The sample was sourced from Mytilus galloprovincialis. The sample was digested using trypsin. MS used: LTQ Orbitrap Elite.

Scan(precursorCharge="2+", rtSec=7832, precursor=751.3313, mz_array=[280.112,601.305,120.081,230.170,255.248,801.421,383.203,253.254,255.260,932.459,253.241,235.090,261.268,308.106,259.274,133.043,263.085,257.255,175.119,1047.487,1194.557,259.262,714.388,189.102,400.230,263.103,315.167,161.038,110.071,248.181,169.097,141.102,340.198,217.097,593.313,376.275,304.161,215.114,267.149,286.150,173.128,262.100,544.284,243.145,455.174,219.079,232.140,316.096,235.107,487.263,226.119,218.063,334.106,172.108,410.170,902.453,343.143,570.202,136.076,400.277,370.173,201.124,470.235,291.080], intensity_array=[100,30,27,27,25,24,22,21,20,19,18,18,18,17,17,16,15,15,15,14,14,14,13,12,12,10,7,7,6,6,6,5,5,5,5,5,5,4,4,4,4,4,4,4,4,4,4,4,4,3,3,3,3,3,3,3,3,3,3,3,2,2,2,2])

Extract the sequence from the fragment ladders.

Precursor m/z 751.3313 at 2+ works out to 1500.648 Da neutral mass.

y series read C-terminus first; origin at water plus a proton (19.018):
y1 175.119: +156.101 = R
y2 232.140: +57.021 = G
y4 400.230: +168.090 = a gap that could be A + P
y5 487.263: +87.033 = S
y6 544.284: +57.021 = G
y7 601.305: +57.021 = G
y8 714.388: +113.083 = L/I
y9 801.421: +87.033 = S
y10 932.459: +131.038 = M
y11 1047.487: +115.028 = D
y12 1194.557: +147.070 = F
The whole peptide (MH+) lies 307.10 above the last y ion, matching a gap that could be C(+57.02) + F

b ladder from the N-terminus, baseline proton = 1.007:
b2 308.106: +307.099 = a gap that could be C(+57.02) + F
b3 455.174: +147.068 = F
b4 570.202: +115.028 = D

What the steps support is [307.099]FDMSLGGS[168.090]GR; they leave the rest open. Any L could be I.

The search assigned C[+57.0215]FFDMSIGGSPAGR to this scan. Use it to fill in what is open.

307.099 = C[+57.0215]F (calculated 307.099)
168.090 = PA (calculated 168.090)
Total: 1500.649 Da calculated, 1500.648 Da from the precursor.

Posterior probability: 0.99
Peak assignments: 175.119 is y1; 232.140 is y2; 400.230 is y4; 487.263 is y5; 544.284 is y6; 601.305 is y7; 714.388 is y8; 801.421 is y9; 932.459 is y10; 1047.487 is y11; 1194.557 is y12; 308.106 is b2; 455.174 is b3; 570.202 is b4; 215.114 is y2-NH3; 286.150 is y3-NH3; 383.203 is y4-NH3; 470.235 is y5-NH3; 133.043 is a1; 280.112 is a2; 141.102 is int PA-CO; 169.097 is int PA; 173.128 is int SI-CO; 201.124 is int SI; 219.079 is int MS; 226.119 is int PAG; 235.107 is int FD-CO; 263.103 is int FD; 315.167 is int SIGG; 316.096 is int DMS-H2O; 334.106 is int DMS; 410.170 is int FFD; 120.081 is immonium F